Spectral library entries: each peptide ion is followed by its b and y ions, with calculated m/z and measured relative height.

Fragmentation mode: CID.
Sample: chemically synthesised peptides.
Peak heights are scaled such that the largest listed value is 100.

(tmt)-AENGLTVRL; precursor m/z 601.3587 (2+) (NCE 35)
301.2073 (rel. 17) = b1,
430.2499 (rel. 33) = b2,
488.3191 (rel. 25) = y4,
535.8114 (rel. 100) = b8 2+,
658.4246 (rel. 17) = y6,
714.3984 (rel. 42) = b5,
772.4676 (rel. 42) = y7,
815.4460 (rel. 42) = b6,
901.5101 (rel. 17) = y8,
914.5145 (rel. 25) = b7

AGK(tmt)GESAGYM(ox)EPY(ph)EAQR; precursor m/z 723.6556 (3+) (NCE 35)
272.1762 (rel. 2) = b4 2+,
303.1775 (rel. 4) = y2,
336.6975 (rel. 1) = b5 2+,
373.6471 (rel. 1) = y5 2+,
374.2146 (rel. 7) = y3,
380.2136 (rel. 3) = b6 2+,
415.7321 (rel. 6) = b7 2+,
422.1735 (rel. 24) = y6 2+,
444.2429 (rel. 5) = b8 2+,
486.3238 (rel. 8) = b3,
503.2572 (rel. 9) = y4,
525.7745 (rel. 13) = b9 2+,
543.3452 (rel. 5) = b4,
560.2125 (rel. 14) = y8 2+,
599.2922 (rel. 25) = b10 2+,
641.7441 (rel. 11) = y9 2+,
663.8135 (rel. 48) = b11 2+,
670.2549 (rel. 40) = y10 2+,
672.3878 (rel. 19) = b5,
705.7734 (rel. 100) = y11 2+,
712.3399 (rel. 60) = b12 2+,
746.2869 (rel. 5) = y5,
749.2894 (rel. 7) = y12 2+,
759.4199 (rel. 16) = b6,
830.4570 (rel. 16) = b7,
833.8547 (rel. 4) = b13 2+,
842.3215 (rel. 5) = y14 2+,
843.3397 (rel. 73) = y6,
887.4784 (rel. 14) = b8,
898.3760 (rel. 9) = b14 2+,
933.8946 (rel. 8) = b15 2+,
972.3823 (rel. 7) = y7,
997.9239 (rel. 9) = b16 2+,
1020.9504 (rel. 2) = y15 2+,
1050.5417 (rel. 10) = b9,
1119.4176 (rel. 14) = y8,
1197.5771 (rel. 3) = b10,
1282.4810 (rel. 4) = y9,
1326.6198 (rel. 5) = b11,
1339.5024 (rel. 6) = y10

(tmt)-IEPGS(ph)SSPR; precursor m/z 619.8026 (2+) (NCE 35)
175.1190 (rel. 4) = y1,
272.1717 (rel. 32) = y2,
307.1207 (rel. 1) = y5 2+,
343.2543 (rel. 17) = b1,
359.2037 (rel. 25) = y3,
384.1578 (rel. 2) = y7 2+,
446.2358 (rel. 63) = y4,
472.2969 (rel. 100) = b2,
569.3496 (rel. 26) = b3,
613.2341 (rel. 7) = y5,
626.3711 (rel. 3) = b4,
670.2556 (rel. 16) = y6,
767.3083 (rel. 57) = y7,
793.3694 (rel. 6) = b5,
880.4015 (rel. 5) = b6,
896.3510 (rel. 2) = y8,
967.4335 (rel. 13) = b7,
1064.4863 (rel. 10) = b8

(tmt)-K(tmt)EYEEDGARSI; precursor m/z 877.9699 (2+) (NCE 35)
503.2936 (rel. 76) = y5,
569.3132 (rel. 1) = b5 2+,
587.4281 (rel. 6) = b1,
618.3206 (rel. 17) = y6,
626.8267 (rel. 6) = b6 2+,
690.8560 (rel. 1) = b8 2+,
716.4707 (rel. 10) = b2,
747.3632 (rel. 15) = y7,
768.9066 (rel. 18) = b9 2+,
812.4225 (rel. 9) = b10 2+,
1008.5766 (rel. 14) = b4,
1039.4691 (rel. 8) = y9,
1137.6193 (rel. 18) = b5,
1168.5117 (rel. 3) = y10,
1252.6461 (rel. 100) = b6

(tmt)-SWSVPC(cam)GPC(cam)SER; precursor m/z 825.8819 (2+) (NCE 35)
317.2022 (rel. 7) = b1,
391.1936 (rel. 1) = y3,
503.2816 (rel. 9) = b2,
590.3136 (rel. 38) = b3,
648.2770 (rel. 3) = y5,
689.3820 (rel. 52) = b4,
705.2985 (rel. 6) = y6,
786.4348 (rel. 2) = b5,
865.3291 (rel. 3) = y7,
946.4654 (rel. 7) = b6,
962.3818 (rel. 100) = y8,
1003.4869 (rel. 3) = b7,
1061.4503 (rel. 10) = y9,
1148.4823 (rel. 16) = y10,
1260.5703 (rel. 2) = b9,
1334.5616 (rel. 11) = y11,
1476.6449 (rel. 8) = b11

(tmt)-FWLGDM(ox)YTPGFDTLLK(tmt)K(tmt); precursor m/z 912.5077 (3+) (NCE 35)
376.2757 (rel. 15) = y1,
377.2386 (rel. 15) = b1,
530.8784 (rel. 85) = y5 2+,
563.3179 (rel. 15) = b2,
676.4020 (rel. 23) = b3,
733.5336 (rel. 23) = y2,
738.9631 (rel. 100) = y9 2+,
789.4870 (rel. 23) = y10 2+,
846.6177 (rel. 15) = y3,
848.4504 (rel. 62) = b5,
871.0187 (rel. 15) = y11 2+,
944.5364 (rel. 38) = y12 2+,
1030.5605 (rel. 15) = y14 2+,
1060.7494 (rel. 8) = y5,
1087.1025 (rel. 15) = y15 2+,
1158.5492 (rel. 8) = b7,
1175.7764 (rel. 8) = y6,
1180.1422 (rel. 8) = y16 2+,
1180.6237 (rel. 31) = b16 2+,
1259.5968 (rel. 31) = b8,
1476.9191 (rel. 23) = y9,
1675.7664 (rel. 15) = b12

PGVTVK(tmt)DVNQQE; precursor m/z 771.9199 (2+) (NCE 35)
254.1499 (rel. 5) = b3,
276.1190 (rel. 4) = y2,
355.1976 (rel. 2) = b4,
404.1776 (rel. 4) = y3,
406.2656 (rel. 3) = b6 2+,
454.2660 (rel. 5) = b5,
463.7791 (rel. 7) = b7 2+,
513.3133 (rel. 5) = b8 2+,
518.2205 (rel. 8) = y4,
545.2905 (rel. 3) = y7 2+,
570.3347 (rel. 8) = b9 2+,
594.8247 (rel. 8) = y8 2+,
617.2889 (rel. 18) = y5,
634.3640 (rel. 35) = b10 2+,
645.3486 (rel. 7) = y9 2+,
694.8828 (rel. 12) = y10 2+,
698.3933 (rel. 100) = b11 2+,
723.3935 (rel. 52) = y11 2+,
732.3159 (rel. 20) = y6,
811.5239 (rel. 37) = b6,
926.5508 (rel. 29) = b7,
1025.6193 (rel. 44) = b8,
1089.5737 (rel. 23) = y7,
1139.6622 (rel. 25) = b9,
1188.6422 (rel. 6) = y8,
1267.7208 (rel. 9) = b10,
1289.6898 (rel. 6) = y9,
1388.7583 (rel. 5) = y10,
1395.7793 (rel. 1) = b11

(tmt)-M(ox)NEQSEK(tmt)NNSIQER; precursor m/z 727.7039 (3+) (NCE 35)
373.6932 (rel. 14) = y6 2+,
377.2056 (rel. 9) = b1,
432.2201 (rel. 5) = y3,
491.2485 (rel. 5) = b2,
545.3042 (rel. 9) = y4,
609.3436 (rel. 100) = y8 2+,
620.2911 (rel. 18) = b3,
632.3362 (rel. 27) = y5,
661.3447 (rel. 23) = b7 2+,
673.8649 (rel. 36) = y9 2+,
717.3809 (rel. 18) = y10 2+,
718.3662 (rel. 68) = b8 2+,
746.3792 (rel. 18) = y6,
748.3497 (rel. 5) = b4,
775.3877 (rel. 18) = b9 2+,
781.4102 (rel. 91) = y11 2+,
818.9037 (rel. 23) = b10 2+,
835.3817 (rel. 5) = b5,
845.9315 (rel. 14) = y12 2+,
860.4221 (rel. 9) = y7,
875.4457 (rel. 27) = b11 2+,
902.9530 (rel. 50) = y13 2+,
939.4750 (rel. 23) = b12 2+,
964.4243 (rel. 23) = b6,
1003.9963 (rel. 82) = b13 2+

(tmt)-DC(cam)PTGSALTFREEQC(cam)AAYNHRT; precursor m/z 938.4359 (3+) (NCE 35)
345.1971 (rel. 27) = b1,
345.6695 (rel. 3) = y5 2+,
413.2256 (rel. 4) = y3,
416.7067 (rel. 1) = y7 2+,
505.2278 (rel. 18) = b2,
527.2685 (rel. 6) = y4,
602.2806 (rel. 2) = b3,
625.2726 (rel. 1) = y10 2+,
690.3318 (rel. 8) = y5,
703.3282 (rel. 6) = b4,
718.3637 (rel. 10) = b11 2+,
760.3497 (rel. 7) = b5,
761.3689 (rel. 10) = y6,
767.8444 (rel. 4) = y12 2+,
782.8850 (rel. 13) = b12 2+,
832.4060 (rel. 17) = y7,
841.3786 (rel. 10) = y13 2+,
847.3817 (rel. 58) = b6,
891.9025 (rel. 4) = y14 2+,
911.4356 (rel. 26) = b14 2+,
918.4188 (rel. 64) = b7,
948.4445 (rel. 1) = y15 2+,
983.9631 (rel. 2) = y16 2+,
991.4509 (rel. 10) = b15 2+,
992.4366 (rel. 12) = y8,
1026.9695 (rel. 21) = b16 2+,
1031.5029 (rel. 17) = b8,
1055.9897 (rel. 10) = y18 2+,
1062.4880 (rel. 31) = b17 2+,
1106.5137 (rel. 7) = y19 2+,
1120.4952 (rel. 25) = y9,
1132.5505 (rel. 13) = b9,
1144.0197 (rel. 22) = b18 2+,
1155.0400 (rel. 67) = y20 2+,
1201.0411 (rel. 24) = b19 2+,
1235.0553 (rel. 100) = y21 2+,
1249.5378 (rel. 8) = y10,
1269.5706 (rel. 16) = b20 2+,
1279.6190 (rel. 9) = b10,
1378.5804 (rel. 7) = y11

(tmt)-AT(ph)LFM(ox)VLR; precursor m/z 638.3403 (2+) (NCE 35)
288.2030 (rel. 2) = y2,
301.2073 (rel. 6) = b1,
387.2714 (rel. 9) = y3,
482.2213 (rel. 29) = b2,
534.3068 (rel. 11) = y4,
595.3054 (rel. 5) = b3,
681.3752 (rel. 16) = y5,
742.3738 (rel. 12) = b4,
794.4593 (rel. 100) = y6,
889.4092 (rel. 8) = b5,
975.4733 (rel. 1) = y7,
988.4776 (rel. 7) = b6,
1101.5616 (rel. 9) = b7

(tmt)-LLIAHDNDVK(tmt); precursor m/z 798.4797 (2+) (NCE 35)
343.2543 (rel. 40) = b1,
376.2757 (rel. 51) = y1,
389.2628 (rel. 1) = b5 2+,
410.2241 (rel. 4) = y5 2+,
446.7763 (rel. 4) = b6 2+,
456.3383 (rel. 73) = b2,
475.3441 (rel. 100) = y2,
478.7536 (rel. 7) = y6 2+,
514.2722 (rel. 5) = y7 2+,
561.3113 (rel. 7) = b8 2+,
569.4224 (rel. 80) = b3,
570.8141 (rel. 26) = y8 2+,
590.3711 (rel. 11) = y3,
610.8455 (rel. 7) = b9 2+,
627.3562 (rel. 15) = y9 2+,
640.4595 (rel. 76) = b4,
704.4140 (rel. 79) = y4,
777.5184 (rel. 58) = b5,
819.4410 (rel. 33) = y5,
892.5453 (rel. 74) = b6,
956.4999 (rel. 69) = y6,
1006.5883 (rel. 10) = b7,
1027.5370 (rel. 97) = y7,
1121.6152 (rel. 93) = b8,
1140.6211 (rel. 32) = y8,
1220.6836 (rel. 21) = b9,
1253.7051 (rel. 26) = y9

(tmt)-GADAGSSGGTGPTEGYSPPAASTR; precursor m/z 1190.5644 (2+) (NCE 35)
358.2288 (rel. 6) = b2,
363.1987 (rel. 3) = y3,
434.2358 (rel. 5) = y4,
473.2557 (rel. 100) = b3,
505.2729 (rel. 3) = y5,
544.2928 (rel. 12) = b4,
601.3143 (rel. 10) = b5,
602.3256 (rel. 9) = y6,
618.7964 (rel. 2) = y12 2+,
688.3463 (rel. 15) = b6,
699.3784 (rel. 91) = y7,
775.3784 (rel. 12) = b7,
786.4105 (rel. 34) = y8,
832.3998 (rel. 13) = b8,
889.4213 (rel. 13) = b9,
890.4108 (rel. 4) = y19 2+,
949.4738 (rel. 9) = y9,
954.4401 (rel. 1) = y21 2+,
990.4690 (rel. 22) = b10,
1006.4952 (rel. 95) = y10,
1047.4905 (rel. 19) = b11,
1135.5378 (rel. 14) = y11,
1144.5432 (rel. 3) = b12,
1236.5854 (rel. 2) = y12,
1245.5908 (rel. 8) = b13,
1333.6383 (rel. 23) = y13,
1374.6334 (rel. 56) = b14,
1390.6598 (rel. 37) = y14,
1431.6549 (rel. 13) = b15,
1491.7074 (rel. 14) = y15,
1548.7289 (rel. 20) = y16,
1594.7183 (rel. 31) = b16,
1605.7504 (rel. 23) = y17,
1681.7502 (rel. 61) = b17,
1692.7823 (rel. 16) = y18,
1778.8031 (rel. 2) = b18,
1779.8145 (rel. 10) = y19,
1836.8358 (rel. 15) = y20,
1907.8729 (rel. 96) = y21,
1946.8929 (rel. 5) = b20

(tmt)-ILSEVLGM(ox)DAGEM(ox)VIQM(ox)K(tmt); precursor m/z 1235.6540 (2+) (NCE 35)
376.2757 (rel. 1) = y1,
651.3697 (rel. 2) = y3,
672.4130 (rel. 3) = b4,
764.4538 (rel. 1) = y4,
771.4814 (rel. 5) = b5,
884.5654 (rel. 6) = b6,
941.5869 (rel. 2) = b7,
1010.5576 (rel. 1) = y6,
1088.6223 (rel. 2) = b8,
1139.6002 (rel. 9) = y7,
1196.6217 (rel. 2) = y8,
1203.6493 (rel. 100) = b9,
1267.6588 (rel. 3) = y9,
1274.6864 (rel. 2) = b10,
1382.6857 (rel. 1) = y10,
1460.7504 (rel. 2) = b12,
1586.7426 (rel. 2) = y12,
1699.8267 (rel. 1) = y13

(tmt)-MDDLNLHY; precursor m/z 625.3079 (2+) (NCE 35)
319.1401 (rel. 22) = y2,
432.2242 (rel. 4) = y3,
476.2376 (rel. 6) = b2,
534.7709 (rel. 100) = b7 2+,
546.2671 (rel. 2) = y4,
591.2646 (rel. 22) = b3,
659.3511 (rel. 13) = y5,
704.3486 (rel. 4) = b4,
774.3781 (rel. 5) = y6,
818.3915 (rel. 32) = b5,
931.4756 (rel. 98) = b6